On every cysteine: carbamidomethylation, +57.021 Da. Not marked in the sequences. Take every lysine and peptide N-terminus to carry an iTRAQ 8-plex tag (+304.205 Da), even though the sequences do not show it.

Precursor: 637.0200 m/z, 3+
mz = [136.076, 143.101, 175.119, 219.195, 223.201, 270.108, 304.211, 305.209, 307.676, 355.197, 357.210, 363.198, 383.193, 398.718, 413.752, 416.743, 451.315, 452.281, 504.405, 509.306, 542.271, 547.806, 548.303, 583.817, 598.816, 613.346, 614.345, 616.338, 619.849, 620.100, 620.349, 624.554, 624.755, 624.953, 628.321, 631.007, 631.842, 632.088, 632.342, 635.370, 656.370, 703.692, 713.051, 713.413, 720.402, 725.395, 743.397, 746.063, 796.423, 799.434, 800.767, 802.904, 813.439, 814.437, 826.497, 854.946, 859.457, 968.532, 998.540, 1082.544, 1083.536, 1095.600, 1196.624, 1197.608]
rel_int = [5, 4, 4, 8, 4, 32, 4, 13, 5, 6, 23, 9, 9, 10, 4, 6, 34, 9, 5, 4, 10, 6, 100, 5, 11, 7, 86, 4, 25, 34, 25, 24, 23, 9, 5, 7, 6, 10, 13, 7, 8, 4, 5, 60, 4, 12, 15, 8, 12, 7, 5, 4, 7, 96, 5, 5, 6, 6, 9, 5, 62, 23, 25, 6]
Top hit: FGFSAPGDIVM[Dioxidation]K (prob. 90%)
Mods: dioxidation on M11
Formula: C73[13C]14H137N19[15N]2O24S
Precursor error: +5.5 ppm
Measured neutral mass: 1908.038 Da
Peak identities: int(PGD) at 270.108 | whole tag at 305.209 | y2++ at 307.676 | y3++ at 357.210 | int(PGDI) at 383.193 | y4++ at 413.752 | y1+ at 451.315 | b1+ at 452.281 | b2+ at 509.306 | y7++ at 548.303 | y8++ at 583.817 | y2+ at 614.345 | parent-H2O+++ at 631.007 | b3+ at 656.370 | y3+ at 713.413 | b4-H2O+ at 725.395 | b4+ at 743.397 | b5-H2O+ at 796.423 | b5+ at 814.437 | y4+ at 826.497 | y6+ at 998.540 | b8+ at 1083.536 | y7+ at 1095.600 | b9+ at 1196.624

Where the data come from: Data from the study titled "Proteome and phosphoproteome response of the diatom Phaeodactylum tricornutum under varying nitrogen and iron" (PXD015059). In terms of species, the sample is from Phaeodactylum tricornutum. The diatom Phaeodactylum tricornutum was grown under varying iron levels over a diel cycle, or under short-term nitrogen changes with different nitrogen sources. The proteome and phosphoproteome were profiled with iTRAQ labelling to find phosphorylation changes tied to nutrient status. Experimental condition: material: cells. The digesting enzyme was trypsin. The peptides were measured on LTQ Orbitrap Velos.